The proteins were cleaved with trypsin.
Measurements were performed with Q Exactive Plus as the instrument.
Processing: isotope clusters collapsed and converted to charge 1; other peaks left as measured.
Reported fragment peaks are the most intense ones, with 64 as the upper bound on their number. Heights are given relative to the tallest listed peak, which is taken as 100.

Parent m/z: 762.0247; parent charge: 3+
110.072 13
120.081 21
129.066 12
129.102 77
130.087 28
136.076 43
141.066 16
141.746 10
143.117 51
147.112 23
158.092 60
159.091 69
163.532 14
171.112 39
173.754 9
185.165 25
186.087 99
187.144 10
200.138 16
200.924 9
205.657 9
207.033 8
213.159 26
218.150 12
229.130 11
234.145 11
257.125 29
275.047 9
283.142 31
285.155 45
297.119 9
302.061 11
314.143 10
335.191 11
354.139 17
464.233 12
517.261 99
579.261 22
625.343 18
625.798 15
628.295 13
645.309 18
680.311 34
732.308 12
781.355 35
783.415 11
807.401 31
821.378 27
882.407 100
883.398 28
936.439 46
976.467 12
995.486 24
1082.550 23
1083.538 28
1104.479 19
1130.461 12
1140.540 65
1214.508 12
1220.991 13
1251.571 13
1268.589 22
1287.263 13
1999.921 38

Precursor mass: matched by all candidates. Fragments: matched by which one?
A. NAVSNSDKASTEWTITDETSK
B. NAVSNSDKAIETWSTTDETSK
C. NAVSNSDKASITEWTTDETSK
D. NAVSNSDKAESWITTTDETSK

NAVSNSDKAESWITTTDETSK, candidate D. Matched b and y fragment ions: 9 for A, 10 for B, 10 for C and 13 for D.

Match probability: 99%
Ions assigned:
- y(1)-H2O, 129.102
- y(1)-NH3, 130.087
- y(1), 147.112
- a(2), 158.092
- Imm-W, 159.091
- b(2), 186.087
- y(2), 234.145
- b(3), 285.155
- y(3), 335.191
- y(4), 464.233
- y(5), 579.261
- y(11)-H2O++, 625.798
- y(6), 680.311
- y(7), 781.355
- y(8), 882.407
- y(9), 995.486
- y(11)-NH3, 1251.571
- y(11), 1268.589
- y(18), 1999.921